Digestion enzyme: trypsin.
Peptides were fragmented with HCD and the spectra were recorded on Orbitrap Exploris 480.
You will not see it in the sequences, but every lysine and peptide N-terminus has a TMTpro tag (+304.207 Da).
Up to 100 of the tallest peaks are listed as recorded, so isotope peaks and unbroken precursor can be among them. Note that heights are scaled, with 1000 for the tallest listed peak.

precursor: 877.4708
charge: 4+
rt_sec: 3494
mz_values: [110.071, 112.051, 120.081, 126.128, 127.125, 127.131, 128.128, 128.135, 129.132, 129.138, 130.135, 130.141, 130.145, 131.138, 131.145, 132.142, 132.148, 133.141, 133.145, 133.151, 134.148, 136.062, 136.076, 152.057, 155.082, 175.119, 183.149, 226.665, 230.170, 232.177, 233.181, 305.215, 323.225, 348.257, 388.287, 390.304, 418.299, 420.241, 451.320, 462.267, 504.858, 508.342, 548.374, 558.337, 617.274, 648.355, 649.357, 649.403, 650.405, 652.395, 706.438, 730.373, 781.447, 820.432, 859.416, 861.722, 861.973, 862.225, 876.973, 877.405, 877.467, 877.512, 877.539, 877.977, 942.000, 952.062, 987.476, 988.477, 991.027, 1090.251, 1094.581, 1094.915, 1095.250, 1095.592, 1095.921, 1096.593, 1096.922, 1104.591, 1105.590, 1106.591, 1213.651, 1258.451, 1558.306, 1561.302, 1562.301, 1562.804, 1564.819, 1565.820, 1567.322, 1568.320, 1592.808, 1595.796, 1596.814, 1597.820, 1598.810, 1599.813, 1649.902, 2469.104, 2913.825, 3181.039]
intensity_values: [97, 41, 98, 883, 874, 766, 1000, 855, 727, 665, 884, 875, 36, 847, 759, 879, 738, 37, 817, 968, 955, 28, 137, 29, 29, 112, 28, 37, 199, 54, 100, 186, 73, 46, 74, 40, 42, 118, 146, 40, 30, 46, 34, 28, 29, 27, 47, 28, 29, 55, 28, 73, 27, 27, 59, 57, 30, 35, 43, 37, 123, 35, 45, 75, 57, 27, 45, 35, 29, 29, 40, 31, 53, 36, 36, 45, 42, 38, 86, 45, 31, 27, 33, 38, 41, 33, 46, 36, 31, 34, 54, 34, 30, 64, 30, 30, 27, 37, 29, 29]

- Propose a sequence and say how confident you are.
  - DYFEQYGKIEVIEIM(+15.99)TDRGSGK - 99%

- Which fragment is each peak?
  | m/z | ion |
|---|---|
| 120.081 | F immonium |
| 126.128 | reporter ion |
| 127.125 | reporter ion |
| 127.131 | reporter ion |
| 128.128 | reporter ion |
| 128.135 | reporter ion |
| 129.132 | reporter ion |
| 129.138 | reporter ion |
| 130.135 | reporter ion |
| 130.141 | reporter ion |
| 130.145 | reporter ion |
| 131.138 | reporter ion |
| 131.145 | reporter ion |
| 132.142 | reporter ion |
| 132.148 | reporter ion |
| 133.141 | reporter ion |
| 133.145 | reporter ion |
| 133.151 | reporter ion |
| 134.148 | reporter ion |
| 136.076 | Y immonium |
| 305.215 | whole tag |
| 420.241 | b1+ |
| 451.320 | y1+ |
| 462.267 | y6++ |
| 508.342 | y2+ |
| 652.395 | y4+ |
| 730.373 | b3+ |
| 781.447 | int. QYGK |
| 820.432 | b8++ |
| 859.416 | b4+ |
| 877.467 | p++++ |
| 987.476 | b5+ |
| 988.477 | b5+ iso1 |
| 991.027 | b11++ |

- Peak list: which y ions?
  y1, y2, y4 and y6.

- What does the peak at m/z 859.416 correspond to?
  At m/z 859.416: b4+, corresponding to the first 4 residues (DYFE), charge 1+.

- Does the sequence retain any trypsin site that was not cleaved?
  Number missed: 2, directly after K8 and R18.

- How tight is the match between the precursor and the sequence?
  The theoretical value, m/z 877.4719, yields a relative error of -1.2 ppm.